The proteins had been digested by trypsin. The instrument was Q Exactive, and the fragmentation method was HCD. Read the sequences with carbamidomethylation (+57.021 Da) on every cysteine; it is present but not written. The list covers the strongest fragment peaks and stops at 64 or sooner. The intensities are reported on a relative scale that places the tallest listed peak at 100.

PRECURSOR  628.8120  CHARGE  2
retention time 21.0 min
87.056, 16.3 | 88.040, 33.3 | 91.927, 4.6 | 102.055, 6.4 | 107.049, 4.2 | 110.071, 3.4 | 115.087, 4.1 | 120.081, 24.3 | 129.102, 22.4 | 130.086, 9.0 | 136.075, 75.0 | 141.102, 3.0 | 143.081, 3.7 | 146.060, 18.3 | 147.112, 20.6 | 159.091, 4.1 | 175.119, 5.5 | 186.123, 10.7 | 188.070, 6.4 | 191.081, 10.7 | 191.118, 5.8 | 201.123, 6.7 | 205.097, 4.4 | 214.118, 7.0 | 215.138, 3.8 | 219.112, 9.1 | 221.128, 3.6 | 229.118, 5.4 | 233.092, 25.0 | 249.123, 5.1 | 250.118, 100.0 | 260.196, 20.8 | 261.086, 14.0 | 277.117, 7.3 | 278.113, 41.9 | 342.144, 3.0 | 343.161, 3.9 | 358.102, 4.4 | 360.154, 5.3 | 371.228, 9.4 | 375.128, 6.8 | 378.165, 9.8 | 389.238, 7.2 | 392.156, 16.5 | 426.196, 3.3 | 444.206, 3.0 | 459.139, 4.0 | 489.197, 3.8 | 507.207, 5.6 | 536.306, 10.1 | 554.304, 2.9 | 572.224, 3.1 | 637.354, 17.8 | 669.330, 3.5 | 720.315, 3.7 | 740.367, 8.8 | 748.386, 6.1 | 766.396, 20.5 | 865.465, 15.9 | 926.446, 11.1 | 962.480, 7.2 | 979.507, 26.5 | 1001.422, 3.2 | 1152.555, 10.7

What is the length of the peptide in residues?
10 residues long.

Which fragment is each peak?
y1 +K at 147.112; y2 +L at 260.196; y3 +E at 389.238; y4 +F at 536.306; y5 +T at 637.354; y6 +E at 766.396; y7 +V at 865.465; y8 +N at 979.507; b2 +NY at 278.113; b3 +N at 392.156; y1-H2O at 129.102; y1-NH3 at 130.086; y3-H2O at 371.228; y6-H2O at 748.386; y8-NH3 at 962.480; b2-NH3 at 261.086; b3-NH3 at 375.128; a1 at 87.056; a2 at 250.118; int(NV-CO) at 186.123; int(VE-CO) at 201.123; int(NV) at 214.118; int(TF-CO) at 221.128; int(VE) at 229.118; int(TF) at 249.123; int(FE) at 277.117; int(NVE) at 343.161; int(ETF-H2O) at 360.154; int(ETF) at 378.165; int(NVET) at 444.206; int(ETFE) at 507.207; imm. E at 102.055; imm. F at 120.081; imm. Y at 136.075

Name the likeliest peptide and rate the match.
1. NYNVETFELK 99%

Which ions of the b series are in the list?
b2 and b3.

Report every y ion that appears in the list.
y1, y2, y3, y4, y5, y6, y7 and y8.

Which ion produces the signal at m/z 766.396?
m/z 766.396 is due to y6, that is, the last 6 residues (ETFELK), charge 1+.